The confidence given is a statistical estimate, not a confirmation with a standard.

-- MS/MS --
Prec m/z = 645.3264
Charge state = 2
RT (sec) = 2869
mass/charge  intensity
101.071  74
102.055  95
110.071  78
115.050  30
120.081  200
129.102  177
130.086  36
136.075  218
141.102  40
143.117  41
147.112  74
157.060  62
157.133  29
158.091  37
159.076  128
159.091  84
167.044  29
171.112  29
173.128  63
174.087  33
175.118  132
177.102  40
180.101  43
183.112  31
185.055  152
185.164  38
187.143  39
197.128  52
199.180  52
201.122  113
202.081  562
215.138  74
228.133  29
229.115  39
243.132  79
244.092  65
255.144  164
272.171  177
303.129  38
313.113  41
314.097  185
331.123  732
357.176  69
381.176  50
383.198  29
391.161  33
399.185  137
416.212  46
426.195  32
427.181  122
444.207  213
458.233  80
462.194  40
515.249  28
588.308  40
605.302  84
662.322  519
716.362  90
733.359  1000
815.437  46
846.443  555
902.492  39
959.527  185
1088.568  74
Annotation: 175.118: y_1 +R | 605.302: y_5 | 733.359: y_6 +Q | 846.443: y_7 +L | 959.527: y_8 +L | 244.092: b_2 +QD | 331.123: b_3 +S | 444.207: b_4 +L | 158.091: y_1-NH3 | 313.113: b_3-H2O | 314.097: b_3-NH3 | 426.195: b_4-H2O | 427.181: b_4-NH3 | 101.071: a_1 | 303.129: a_3 | 416.212: a_4 | 173.128: SL-CO internal | 183.112: SL-H2O internal | 201.122: SL internal
Candidate: QDSLLQSTQNR
Confidence: favoured

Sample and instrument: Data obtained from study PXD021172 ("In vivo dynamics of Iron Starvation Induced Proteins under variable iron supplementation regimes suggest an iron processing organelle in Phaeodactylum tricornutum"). This sample is of Phaeodactylum tricornutum origin. Experimental condition: material: cells. Cleavage enzyme: trypsin. Measurements were performed with Q Exactive Plus as the instrument.